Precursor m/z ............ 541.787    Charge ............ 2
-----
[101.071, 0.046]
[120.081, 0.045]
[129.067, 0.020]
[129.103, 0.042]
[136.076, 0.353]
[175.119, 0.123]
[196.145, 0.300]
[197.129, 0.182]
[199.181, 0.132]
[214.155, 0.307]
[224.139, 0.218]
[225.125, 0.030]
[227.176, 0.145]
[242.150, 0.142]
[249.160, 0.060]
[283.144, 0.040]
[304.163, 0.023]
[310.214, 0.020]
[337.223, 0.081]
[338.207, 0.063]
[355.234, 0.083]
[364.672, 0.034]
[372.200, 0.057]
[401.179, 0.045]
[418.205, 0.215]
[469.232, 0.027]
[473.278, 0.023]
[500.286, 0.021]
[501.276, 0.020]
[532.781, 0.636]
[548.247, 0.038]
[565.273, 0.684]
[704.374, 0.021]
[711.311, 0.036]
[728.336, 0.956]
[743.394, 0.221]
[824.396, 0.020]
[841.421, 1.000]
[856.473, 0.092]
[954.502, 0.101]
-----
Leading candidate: QLLYFNER [0.99]
Modifications: none | Monoisotopic mass: 1081.5556 Da | Share of listed intensity explained: 84% | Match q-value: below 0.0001 | Species: Cellulophaga lytica | Neutral mass: 1081.559 Da | Order not fixed by the main ion series: none
Fragment assignments:
841.421,y(6)
728.336,y(5)
565.273,y(4)
532.781,p-H2O^2
136.076,immonium Y
214.155,a(2)
224.139,b(2)-H2O
418.205,y(3)
227.176,int. LL
242.150,b(2)
199.181,int. LL-CO
175.119,y(1)
954.502,y(7)
355.234,b(3)
337.223,b(3)-H2O
338.207,b(3)-NH3
101.071,a(1)
401.179,y(3)-NH3
120.081,immonium F
548.247,y(4)-NH3
711.311,y(5)-NH3
364.672,y(5)^2
225.125,b(2)-NH3
304.163,y(2)
500.286,b(4)-H2O
824.396,y(6)-NH3
501.276,b(4)-NH3

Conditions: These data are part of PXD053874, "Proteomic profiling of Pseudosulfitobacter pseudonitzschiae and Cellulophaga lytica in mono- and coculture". Organisms in this study: Cellulophaga lytica and Pseudosulfitobacter pseudonitzschiae. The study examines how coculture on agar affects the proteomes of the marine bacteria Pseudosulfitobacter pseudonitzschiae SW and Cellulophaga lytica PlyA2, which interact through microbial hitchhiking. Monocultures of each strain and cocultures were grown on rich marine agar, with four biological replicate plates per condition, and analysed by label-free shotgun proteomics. Conditions of this sample: material: cells from agar colonies; medium: RMAR agar (1.2% agar). Protein cleavage by trypsin. Tandem mass spectra were obtained on Orbitrap Exploris 480 by means of HCD fragmentation.